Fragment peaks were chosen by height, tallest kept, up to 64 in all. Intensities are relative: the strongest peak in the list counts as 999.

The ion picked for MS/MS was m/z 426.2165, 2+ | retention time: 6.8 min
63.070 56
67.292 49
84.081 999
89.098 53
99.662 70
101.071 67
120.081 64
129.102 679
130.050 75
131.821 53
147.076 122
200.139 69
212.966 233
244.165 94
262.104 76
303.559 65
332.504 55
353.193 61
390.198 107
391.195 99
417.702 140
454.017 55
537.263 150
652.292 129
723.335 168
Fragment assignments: y4 = 537.263, y5 = 652.292, y6 = 723.335, b2 = 200.139, y1-H2O = 129.102, p-NH3++ = 417.702, immonium K-NH3 = 84.081
Peptide candidates:
* KADM(+31.99)INK (prob. 0.85)
Modified residues: dioxidation on M4
Precursor error: -4.0 ppm
Intensity explained: 62%
Backbone bonds with an ion: 3 of 6
Taxon: Bos taurus
Precursor neutral mass: 850.418 Da

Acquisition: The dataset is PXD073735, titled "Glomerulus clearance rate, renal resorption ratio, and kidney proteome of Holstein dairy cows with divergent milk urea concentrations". Sample organism: Bos taurus. Kidney cortex and medulla powder was lysed, separated by SDS-PAGE, and each lane cut into 10 slices for in-gel trypsin digestion. Peptides were run on EASY-nLC 1200 C18 nanoLC with a Q Exactive HF Orbitrap; slice data merged per animal. Experimental condition: strain: German Holstein; material: kidney cortex and medulla; medium: total mixed ration, 15% crude protein. The proteins had been digested by trypsin. Note that the instrument was Q Exactive HF.